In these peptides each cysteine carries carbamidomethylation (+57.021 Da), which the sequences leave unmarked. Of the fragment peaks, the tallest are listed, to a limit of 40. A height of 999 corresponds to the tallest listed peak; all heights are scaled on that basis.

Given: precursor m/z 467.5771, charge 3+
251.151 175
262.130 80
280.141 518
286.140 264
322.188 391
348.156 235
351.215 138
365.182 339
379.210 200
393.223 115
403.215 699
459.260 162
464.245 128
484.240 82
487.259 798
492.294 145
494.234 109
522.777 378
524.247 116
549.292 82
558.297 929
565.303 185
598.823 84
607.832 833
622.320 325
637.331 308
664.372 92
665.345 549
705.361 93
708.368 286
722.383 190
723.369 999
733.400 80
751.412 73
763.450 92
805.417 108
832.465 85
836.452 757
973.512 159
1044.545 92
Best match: ADVAAHITGTVW(+31.99)K - very likely
Chemical formula: C62H97N17O20
Calculated mass: 1399.7096 Da
Measured neutral mass: 1399.709 Da
Order taken from the database: T10-V11, W12-K13
Fragment ions: internal-HI 251.151, internal-AAH 280.141, b3 286.140, internal-AHI 322.188, y2-NH3 348.156, y2 365.182, internal-VAAH 379.210, internal-AAHI 393.223, y8++ 487.259, y9++ 522.777, y10-H2O++ 549.292, y10++ 558.297, y4 565.303, y11-H2O++ 598.823, y11++ 607.832, y5 622.320, y12++ 665.345, y6-H2O 705.361, y6 723.369, y7 836.452, y8 973.512, y9 1044.545

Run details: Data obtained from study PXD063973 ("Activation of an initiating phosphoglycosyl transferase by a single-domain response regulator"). Sample origin: Myxococcus xanthus DK 1622. Sample conditions: strain: DK1622 background; material: cells. Proteolysis was carried out with trypsin. MS2 spectra: HCD, acquired on Orbitrap Exploris 480.